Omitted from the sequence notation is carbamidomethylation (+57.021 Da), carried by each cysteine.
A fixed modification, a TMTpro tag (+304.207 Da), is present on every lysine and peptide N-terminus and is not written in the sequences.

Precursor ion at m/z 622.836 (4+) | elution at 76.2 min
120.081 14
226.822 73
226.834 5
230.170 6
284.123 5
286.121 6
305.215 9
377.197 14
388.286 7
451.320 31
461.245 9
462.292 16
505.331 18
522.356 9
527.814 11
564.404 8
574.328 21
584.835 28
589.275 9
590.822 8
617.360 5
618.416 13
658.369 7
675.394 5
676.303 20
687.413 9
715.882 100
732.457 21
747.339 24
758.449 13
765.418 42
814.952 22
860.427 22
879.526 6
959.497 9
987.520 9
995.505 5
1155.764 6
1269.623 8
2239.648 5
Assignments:
| m/z | ion |
|---|---|
| 120.081 | imm(F) |
| 284.123 | int. PDA |
| 305.215 | cleaved tag |
| 377.197 | y3 |
| 462.292 | b3(2+) |
| 527.814 | b4(2+) |
| 584.835 | b5(2+) |
| 589.275 | y5 |
| 658.369 | b6(2+) |
| 676.303 | y6 |
| 715.882 | b7(2+) |
| 747.339 | y7 |
| 765.418 | b8(2+) |
| 814.952 | b9(2+) |
| 860.427 | y8 |
| 959.497 | y9 |
Likeliest peptide: KGEMNFDVVIASPDAMR
Match probability: 99%
PTMs: only the fixed ones
Elemental formula: C96[13C]14H180N24[15N]4O32S2
Share of listed intensity explained: 54%
Bonds covered: 11 of 16
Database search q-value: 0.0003
Neutral mass: 2487.315 Da
Order not shown by the fragments: K1-E3, P13-D14, A15-R17

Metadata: Digested with trypsin. The peptides were measured on Orbitrap Fusion Lumos.